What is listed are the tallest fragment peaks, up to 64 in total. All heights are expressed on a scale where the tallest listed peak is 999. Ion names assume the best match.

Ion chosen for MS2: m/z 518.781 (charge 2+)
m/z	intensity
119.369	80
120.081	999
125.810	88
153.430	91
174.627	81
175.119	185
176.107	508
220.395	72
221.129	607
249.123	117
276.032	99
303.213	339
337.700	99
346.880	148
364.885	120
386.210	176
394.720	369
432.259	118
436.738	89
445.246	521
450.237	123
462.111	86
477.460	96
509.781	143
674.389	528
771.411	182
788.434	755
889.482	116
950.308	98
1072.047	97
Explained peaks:
120.081,immonium F
175.119,y1
221.129,a2
249.123,b2
303.213,y2
337.700,y6++
386.210,y7-NH3++
394.720,y7++
432.259,y3
436.738,y8-NH3++
445.246,y8++
509.781,prec-H2O++
674.389,y6
771.411,y7-NH3
788.434,y7
889.482,y8
Putative peptide: FTNGGKEKR (99%)
Share of listed intensity explained: 75%; Protein match: NADH dehydrogenase [ubiquinone] 1 alpha subcomplex subunit 1 (NDUFA1, O15239)

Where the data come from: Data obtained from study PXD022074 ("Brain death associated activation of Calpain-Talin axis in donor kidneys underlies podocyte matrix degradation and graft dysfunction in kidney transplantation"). The sample originates from Homo sapiens. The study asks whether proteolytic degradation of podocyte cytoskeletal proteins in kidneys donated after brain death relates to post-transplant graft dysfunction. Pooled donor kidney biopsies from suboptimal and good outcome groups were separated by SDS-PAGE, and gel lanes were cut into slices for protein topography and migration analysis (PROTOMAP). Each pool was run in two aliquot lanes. Conditions of this sample: run type: fraction series; material: kidney cortex biopsy, pooled; fraction: gel slice 24. Digested with trypsin. Tandem mass spectra were obtained on Q Exactive HF.